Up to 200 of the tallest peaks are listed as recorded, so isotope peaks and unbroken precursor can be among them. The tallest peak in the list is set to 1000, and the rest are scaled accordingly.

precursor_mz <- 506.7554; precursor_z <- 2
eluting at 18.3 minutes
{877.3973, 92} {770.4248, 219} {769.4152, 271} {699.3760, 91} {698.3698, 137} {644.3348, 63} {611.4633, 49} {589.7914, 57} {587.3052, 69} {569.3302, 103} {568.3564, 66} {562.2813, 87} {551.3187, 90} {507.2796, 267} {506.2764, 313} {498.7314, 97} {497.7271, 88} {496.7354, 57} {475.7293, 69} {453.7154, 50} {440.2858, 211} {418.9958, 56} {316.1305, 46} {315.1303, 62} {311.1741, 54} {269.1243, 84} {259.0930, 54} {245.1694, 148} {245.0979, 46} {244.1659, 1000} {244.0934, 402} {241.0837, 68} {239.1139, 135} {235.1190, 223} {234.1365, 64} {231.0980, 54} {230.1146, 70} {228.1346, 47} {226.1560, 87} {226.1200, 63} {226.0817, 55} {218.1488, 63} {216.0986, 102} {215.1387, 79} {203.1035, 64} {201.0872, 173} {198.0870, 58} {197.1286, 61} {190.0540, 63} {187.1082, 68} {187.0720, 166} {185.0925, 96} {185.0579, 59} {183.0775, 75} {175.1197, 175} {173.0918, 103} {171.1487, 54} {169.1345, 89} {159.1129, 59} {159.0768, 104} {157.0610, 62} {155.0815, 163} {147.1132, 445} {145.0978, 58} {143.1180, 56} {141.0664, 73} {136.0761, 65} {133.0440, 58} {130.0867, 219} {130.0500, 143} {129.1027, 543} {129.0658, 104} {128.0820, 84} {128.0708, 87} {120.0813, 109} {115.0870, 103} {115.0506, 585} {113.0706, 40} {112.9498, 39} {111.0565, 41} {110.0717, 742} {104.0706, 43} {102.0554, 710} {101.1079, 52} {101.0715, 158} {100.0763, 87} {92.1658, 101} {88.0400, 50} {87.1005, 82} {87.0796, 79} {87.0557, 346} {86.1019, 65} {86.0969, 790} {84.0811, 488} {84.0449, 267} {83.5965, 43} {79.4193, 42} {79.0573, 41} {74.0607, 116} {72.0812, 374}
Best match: GGEAEEPVPK (confidence 99%)
Mods: none
Molecular formula: C43H69N11O17
Mass error: +8.8 ppm
Explained intensity: 48%
Backbone bonds with an ion: 7 of 9
Source protein: Protein bassoon (Bsn, O88737)
Organism: Mus musculus
Precursor neutral mass: 1011.496 Da
Peaks accounted for: 244.1659 y2; 102.0554 immonium E; 115.0506 b2; 129.1027 y1-H2O; 84.0811 immonium K-NH3; 147.1132 y1; 244.0934 b3; 72.0812 immonium V; 87.0557 a2; 769.4152 y7; 84.0449 immonium E-H2O; 770.4248 y7 M+1; 130.0867 y1-NH3; 440.2858 y4; 245.1694 y2 M+1; 698.3698 y6; 569.3302 y5; 216.0986 a3; 699.3760 y6 M+1; 551.3187 y5-H2O; 226.1560 y2-H2O; 315.1303 b4; 226.0817 b3-H2O; 101.1079 immonium K; 245.0979 b3 M+1

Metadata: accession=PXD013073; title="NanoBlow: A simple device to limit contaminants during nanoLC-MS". This sample is of Mus musculus origin. The study tests a simple gas-curtain device (NanoBlow) that keeps contaminant ions out of the mass spectrometer inlet during nanoLC-MS. A mouse brain tryptic digest was injected repeatedly at two peptide loads to follow contaminant build-up and peptide identifications over many injections. The sample: material: brain tryptic digest; dose: 100 ng peptide injected. Digestion: trypsin. Peptides were fragmented with HCD and the spectra were recorded on Q Exactive.